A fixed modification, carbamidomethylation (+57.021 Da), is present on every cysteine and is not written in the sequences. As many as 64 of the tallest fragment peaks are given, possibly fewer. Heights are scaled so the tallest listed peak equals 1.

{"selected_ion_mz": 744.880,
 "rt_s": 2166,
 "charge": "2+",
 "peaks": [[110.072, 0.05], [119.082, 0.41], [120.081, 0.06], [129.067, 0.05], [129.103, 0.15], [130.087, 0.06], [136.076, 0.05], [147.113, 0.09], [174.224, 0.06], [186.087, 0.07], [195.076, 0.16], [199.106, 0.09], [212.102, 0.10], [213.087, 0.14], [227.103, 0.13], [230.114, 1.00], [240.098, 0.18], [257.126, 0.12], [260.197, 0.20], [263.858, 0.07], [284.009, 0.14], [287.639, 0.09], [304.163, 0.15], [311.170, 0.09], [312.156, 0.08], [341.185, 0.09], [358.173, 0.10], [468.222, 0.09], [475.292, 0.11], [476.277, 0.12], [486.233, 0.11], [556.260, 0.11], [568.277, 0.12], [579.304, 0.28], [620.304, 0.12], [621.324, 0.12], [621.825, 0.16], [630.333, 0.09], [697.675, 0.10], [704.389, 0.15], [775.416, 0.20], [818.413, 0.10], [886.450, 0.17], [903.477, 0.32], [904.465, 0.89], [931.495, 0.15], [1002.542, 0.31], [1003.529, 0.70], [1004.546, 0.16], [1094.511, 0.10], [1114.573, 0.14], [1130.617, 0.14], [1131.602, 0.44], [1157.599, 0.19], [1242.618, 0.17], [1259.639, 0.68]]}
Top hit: TQQQVEAEVTN(+0.98)IK
Confidence in the match: 0.99
Mods: deamidation on N11
Molecular formula: C62H105N17O25
Monoisotopic mass: 1487.7468 Da
Matched intensity: 60%
Source protein: COP9 signalosome complex subunit 7b (COPS7B, Q9H9Q2)
Order taken from the database: T1-Q2, E8-V9, T10-N11
Peak assignments: 129.103 = y1-H2O; 130.087 = y1-NH3; 147.113 = y1; 212.102 = b2-H2O; 213.087 = b2-NH3; 230.114 = b2; 257.126 = QQ internal; 260.197 = y2; 358.173 = b3; 468.222 = b4-H2O; 476.277 = y4; 486.233 = b4; 568.277 = b5-NH3; 621.324 = y11-H2O++; 621.825 = y11-NH3++; 630.333 = y11++; 704.389 = y6; 775.416 = y7; 886.450 = y8-H2O; 904.465 = y8; 1003.529 = y9; 1114.573 = y10-NH3; 1131.602 = y10; 1242.618 = y11-NH3; 1259.639 = y11

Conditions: Biological source: Homo sapiens. The peptides come from proteins digested with trypsin. Which fragmentation method? HCD.